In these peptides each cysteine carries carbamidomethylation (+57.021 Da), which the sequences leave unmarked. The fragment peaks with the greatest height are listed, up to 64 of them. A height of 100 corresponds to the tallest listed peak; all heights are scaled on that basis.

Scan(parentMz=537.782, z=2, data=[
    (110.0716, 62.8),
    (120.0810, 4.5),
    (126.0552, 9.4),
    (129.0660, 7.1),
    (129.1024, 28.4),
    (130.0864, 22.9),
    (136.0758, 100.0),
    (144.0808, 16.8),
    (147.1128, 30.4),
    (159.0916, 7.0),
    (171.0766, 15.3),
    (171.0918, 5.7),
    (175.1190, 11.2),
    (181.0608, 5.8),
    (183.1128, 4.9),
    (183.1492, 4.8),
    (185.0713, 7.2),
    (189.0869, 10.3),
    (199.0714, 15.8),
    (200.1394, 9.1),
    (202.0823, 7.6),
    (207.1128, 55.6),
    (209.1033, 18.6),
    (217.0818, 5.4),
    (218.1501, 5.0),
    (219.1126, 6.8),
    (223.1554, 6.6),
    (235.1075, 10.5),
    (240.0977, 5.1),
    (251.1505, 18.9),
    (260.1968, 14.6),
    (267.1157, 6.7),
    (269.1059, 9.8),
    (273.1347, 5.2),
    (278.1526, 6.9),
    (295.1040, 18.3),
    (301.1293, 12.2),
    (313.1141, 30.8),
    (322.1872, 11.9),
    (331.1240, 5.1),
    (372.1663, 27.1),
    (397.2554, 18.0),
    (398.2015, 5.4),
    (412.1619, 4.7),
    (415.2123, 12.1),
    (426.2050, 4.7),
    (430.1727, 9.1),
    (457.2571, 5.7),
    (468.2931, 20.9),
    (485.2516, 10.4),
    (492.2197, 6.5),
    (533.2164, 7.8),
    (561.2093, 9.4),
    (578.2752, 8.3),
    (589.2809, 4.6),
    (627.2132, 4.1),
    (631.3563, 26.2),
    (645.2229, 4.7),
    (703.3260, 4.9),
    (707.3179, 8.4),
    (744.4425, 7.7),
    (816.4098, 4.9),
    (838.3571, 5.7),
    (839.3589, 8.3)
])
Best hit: ESNLYAHLK [0.80] or ESNLYAHIK [0.15]
Assigned peaks, assuming the first: {"110.0716": "immonium H", "129.1024": "y1-H2O", "130.0864": "y1-NH3", "136.0758": "immonium Y", "147.1128": "y1", "189.0869": "a2", "199.0714": "b2-H2O", "202.0823": "internal SN", "207.1128": "internal YA-CO", "209.1033": "internal AH", "217.0818": "b2", "223.1554": "internal HL-CO", "235.1075": "internal YA", "251.1505": "internal HL", "260.1968": "y2", "313.1141": "b3-H2O", "322.1872": "internal AHL", "331.1240": "b3", "372.1663": "internal YAH", "397.2554": "y3", "468.2931": "y4", "485.2516": "internal LYAH", "631.3563": "y5", "744.4425": "y6"}

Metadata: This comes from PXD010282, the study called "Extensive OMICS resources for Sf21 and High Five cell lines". Organisms in this study: Spodoptera frugiperda and Trichoplusia ni. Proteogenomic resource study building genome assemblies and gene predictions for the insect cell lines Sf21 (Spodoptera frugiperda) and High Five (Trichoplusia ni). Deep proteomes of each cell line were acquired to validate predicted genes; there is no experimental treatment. Sample conditions: strain: Sf21; material: cells; extract: tryptic peptides, high pH reversed-phase prefractionated; method: MaxQuant Andromeda peak list, HCD FTMS. Enzymatic digestion was performed using trypsin. Fragment m/z values are singly charged equivalents where a charge could be assigned, and as recorded otherwise.